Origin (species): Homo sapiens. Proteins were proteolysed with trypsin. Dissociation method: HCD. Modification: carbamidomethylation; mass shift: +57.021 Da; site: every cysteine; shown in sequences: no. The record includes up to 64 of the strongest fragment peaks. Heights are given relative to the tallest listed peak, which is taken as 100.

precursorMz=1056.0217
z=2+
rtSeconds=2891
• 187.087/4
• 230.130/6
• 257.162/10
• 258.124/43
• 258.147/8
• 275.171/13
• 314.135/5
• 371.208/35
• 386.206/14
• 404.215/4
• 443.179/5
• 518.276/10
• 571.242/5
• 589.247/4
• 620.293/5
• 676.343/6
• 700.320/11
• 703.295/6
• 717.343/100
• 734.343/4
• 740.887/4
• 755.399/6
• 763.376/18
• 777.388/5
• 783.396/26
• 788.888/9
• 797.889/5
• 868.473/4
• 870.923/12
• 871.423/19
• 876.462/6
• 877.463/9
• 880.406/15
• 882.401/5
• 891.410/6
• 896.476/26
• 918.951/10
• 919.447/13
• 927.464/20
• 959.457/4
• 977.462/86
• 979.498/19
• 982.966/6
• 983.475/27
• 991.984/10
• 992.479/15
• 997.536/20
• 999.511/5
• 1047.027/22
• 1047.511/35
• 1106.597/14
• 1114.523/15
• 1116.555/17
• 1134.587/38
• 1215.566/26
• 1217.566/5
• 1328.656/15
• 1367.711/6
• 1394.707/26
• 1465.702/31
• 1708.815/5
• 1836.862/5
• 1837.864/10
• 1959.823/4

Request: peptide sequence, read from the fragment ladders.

The precursor, m/z 1056.0217 with charge state 2+, has neutral mass 2110.029 Da.

y-ion ladder, read starting at the C-terminus, from H2O plus a proton (19.018):
y2 275.171: +256.153 = a mass that would fit K + Q
y3 404.215: +129.044 = E
y5 620.293: +216.078 = a mass that would fit D + T, or E + S
y6 717.343: +97.050 = P
y7 880.406: +163.063 = Y
y8 977.462: +97.056 = P
y9 1114.523: +137.061 = H
y10 1215.566: +101.043 = T
y11 1328.656: +113.090 = L/I
y12 1465.702: +137.046 = H
Step from the final y ion to the whole peptide (MH+): 645.33 = a gap, left open

Reading from the N-terminal end, the b series starts at a proton (1.007):
b2 258.124: +257.117 = a mass that would fit A + W, or E + Q
b3 371.208: +113.084 = L/I
b4 518.276: +147.068 = F
b6 783.396: +265.120 = a mass that would fit H + Q
b7 896.476: +113.080 = L/I
b8 997.536: +101.060 = T
b9 1134.587: +137.051 = H
b11 1394.707: +260.120 = a mass that would fit L/I + M(+15.99), or P + Y
b 1836.862: +442.155 = a gap, left open
Going from the last b ion to the whole peptide (MH+ minus water): 256.16 = a mass that would fit K + Q

Between the cleavages of b 518.276 and y 1465.702, by the precursor mass: 128.07 = Q

These steps get as far as [257.117 Da]LFQHLTHPYP[216.078 Da]E[256.153 Da], leaving the gaps open. Leu and Ile weigh the same, so both are written L.

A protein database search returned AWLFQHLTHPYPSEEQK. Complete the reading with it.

AW weighs 257.116, for the gap of 257.117.
SE weighs 216.075, for the gap of 216.078.
QK weighs 256.154, for the gap of 256.153.
The whole peptide comes to 2110.027 Da, against 2110.029 measured.

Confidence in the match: very high
Fragment ions: 230.130 = a2, 257.162 = y2-H2O, 258.124 = b2, 258.147 = y2-NH3, 275.171 = y2, 314.135 = PSE internal, 371.208 = b3, 386.206 = y3-H2O, 404.215 = y3, 443.179 = PSEE internal, 518.276 = b4, 620.293 = y5, 700.320 = y6-NH3, 703.295 = PYPSEE internal, 717.343 = y6, 755.399 = a6, 783.396 = b6, 870.923 = y14(2+), 871.423 = y14(2+) iso1, 880.406 = y7, 896.476 = b7, 918.951 = b15(2+), 919.447 = b15(2+) iso1, 927.464 = y15(2+), 959.457 = y8-H2O, 977.462 = y8, 982.966 = b16(2+), 997.536 = b8, 1047.027 = precursor-H2O(2+), 1047.511 = precursor-NH3(2+), 1106.597 = a9, 1114.523 = y9, 1134.587 = b9, 1215.566 = y10, 1328.656 = y11, 1394.707 = b11, 1465.702 = y12, 1836.862 = b15, 1837.864 = b15 iso1